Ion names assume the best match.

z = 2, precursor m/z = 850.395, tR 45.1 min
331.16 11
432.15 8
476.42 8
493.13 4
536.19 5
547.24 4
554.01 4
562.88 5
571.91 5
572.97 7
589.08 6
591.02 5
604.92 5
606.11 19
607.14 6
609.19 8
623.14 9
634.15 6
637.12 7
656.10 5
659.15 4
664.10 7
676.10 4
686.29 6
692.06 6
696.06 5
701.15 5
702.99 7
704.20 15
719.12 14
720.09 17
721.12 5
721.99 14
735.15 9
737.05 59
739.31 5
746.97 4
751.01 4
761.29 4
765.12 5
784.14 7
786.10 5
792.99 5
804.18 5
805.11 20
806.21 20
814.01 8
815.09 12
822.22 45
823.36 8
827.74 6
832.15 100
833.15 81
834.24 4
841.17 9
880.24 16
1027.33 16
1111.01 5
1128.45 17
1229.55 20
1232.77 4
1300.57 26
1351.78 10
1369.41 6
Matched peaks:
- y3, 331.16
- y4, 432.15
- y8, 880.24
- y9, 1027.33
- y10, 1128.45
- y11, 1229.55
- y12, 1300.57
- b13, 1369.41
- precursor-H2O 2+, 841.17
Top hit: ENGVATTFSETMTPSK, 0.99
Modifications: none | Molecular formula: C71H114N18O28S | Calculated mass: 1698.7771 Da | Precursor neutral mass: 1698.775 Da | Residues the ladder does not order: E1-V4, S9-M12, P14-K16

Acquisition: The digesting enzyme was trypsin. Fragmentation was carried out by CID, with Orbitrap Fusion Lumos as the instrument. Fragments were measured at unit resolution, so match them within 0.5 m/z.